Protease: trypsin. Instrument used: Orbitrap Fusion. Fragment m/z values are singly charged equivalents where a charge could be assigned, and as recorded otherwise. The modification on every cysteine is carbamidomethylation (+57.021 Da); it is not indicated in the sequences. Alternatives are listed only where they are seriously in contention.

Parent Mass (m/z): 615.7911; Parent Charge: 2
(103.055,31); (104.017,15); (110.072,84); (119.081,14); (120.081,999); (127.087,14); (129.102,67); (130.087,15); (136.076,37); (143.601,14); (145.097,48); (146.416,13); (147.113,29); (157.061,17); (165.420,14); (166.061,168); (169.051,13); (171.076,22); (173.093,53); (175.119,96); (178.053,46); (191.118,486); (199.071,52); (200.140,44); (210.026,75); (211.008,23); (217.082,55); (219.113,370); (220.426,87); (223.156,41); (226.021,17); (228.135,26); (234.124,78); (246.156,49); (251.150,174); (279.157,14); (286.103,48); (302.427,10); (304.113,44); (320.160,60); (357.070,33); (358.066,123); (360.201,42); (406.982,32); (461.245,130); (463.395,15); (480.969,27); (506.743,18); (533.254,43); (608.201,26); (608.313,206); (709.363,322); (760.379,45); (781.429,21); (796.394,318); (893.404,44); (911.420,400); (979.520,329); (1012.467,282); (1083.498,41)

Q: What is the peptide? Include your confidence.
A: FATN[Deamidated]STFTNAR
Confidence in the match: very high, 99%

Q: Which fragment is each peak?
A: 120.081 is imm F; 145.097 is int(AT-CO); 173.093 is int(AT); 175.119 is y1; 191.118 is a2; 199.071 is int(TN[Deamidated]-H2O); 217.082 is int(TN[Deamidated]); 219.113 is b2; 246.156 is y2; 286.103 is int(TN[Deamidated]S-H2O); 304.113 is int(TN[Deamidated]S); 320.160 is b3; 360.201 is y3; 461.245 is y4; 506.743 is y9^2; 533.254 is y10-H2O^2; 608.313 is y5; 709.363 is y6; 796.394 is y7; 893.404 is y8-H2O; 911.420 is y8; 1012.467 is y9; 1083.498 is y10

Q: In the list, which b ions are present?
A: b2 and b3.

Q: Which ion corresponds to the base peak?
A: For m/z 120.081, the assignment is imm F: the immonium ion of phenylalanine.

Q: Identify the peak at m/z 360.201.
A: It is y3 at m/z 360.201: the last 3 residues (NAR), charge 1+.